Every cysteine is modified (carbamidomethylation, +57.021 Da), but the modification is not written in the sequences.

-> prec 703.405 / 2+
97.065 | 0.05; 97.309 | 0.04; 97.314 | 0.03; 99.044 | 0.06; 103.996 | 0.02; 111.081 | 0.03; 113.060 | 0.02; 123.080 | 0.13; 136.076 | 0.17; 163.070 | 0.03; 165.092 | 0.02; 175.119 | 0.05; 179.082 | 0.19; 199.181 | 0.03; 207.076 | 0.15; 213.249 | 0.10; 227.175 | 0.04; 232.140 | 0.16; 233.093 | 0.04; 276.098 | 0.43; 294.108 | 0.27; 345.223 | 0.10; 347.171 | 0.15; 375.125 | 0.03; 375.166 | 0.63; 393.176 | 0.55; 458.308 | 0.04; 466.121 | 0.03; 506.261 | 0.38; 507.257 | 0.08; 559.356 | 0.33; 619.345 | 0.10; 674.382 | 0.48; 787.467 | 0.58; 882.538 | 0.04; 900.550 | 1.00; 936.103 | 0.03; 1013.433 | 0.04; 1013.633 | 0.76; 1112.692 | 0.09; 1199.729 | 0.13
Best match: (+43.01)-YSVILLDTLLGR
Estimated confidence: very high, 99%
Modifications: carbamylation on the N-terminus; Molecular formula: C64H108N16O19; Monoisotopic mass: 1404.7977 Da; Explained intensity: 88%; Source protein: Pulmonary surfactant-associated protein B (SFTPB, P07988); Protein positions: 253-264; Measured neutral mass: 1404.795 Da
Peaks accounted for: 900.550 y8; 1013.633 y9; 375.166 b3-H2O; 787.467 y7; 393.176 b3; 674.382 y6; 276.098 b2-H2O; 506.261 b4; 559.356 y5; 294.108 b2; 179.082 a1; 136.076 immonium Y; 232.140 y2; 207.076 b1; 1199.729 y11; 345.223 y3; 619.345 b5; 1112.692 y10; 175.119 y1; 227.175 int. IL; 458.308 y4; 882.538 y8-H2O; 199.181 int. IL-CO

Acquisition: Organism(s): Homo sapiens. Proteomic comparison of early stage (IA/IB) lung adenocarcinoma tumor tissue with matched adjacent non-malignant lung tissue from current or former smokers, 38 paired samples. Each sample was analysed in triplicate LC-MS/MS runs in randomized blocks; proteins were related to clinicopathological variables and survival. Conditions of this sample: material: lung tissue; clinical group: adjacent non-malignant lung tissue; method: nanoLC-MS/MS, Q Exactive Plus, data-dependent, label-free. The peptides result from digestion with trypsin. Fragmentation technique: HCD.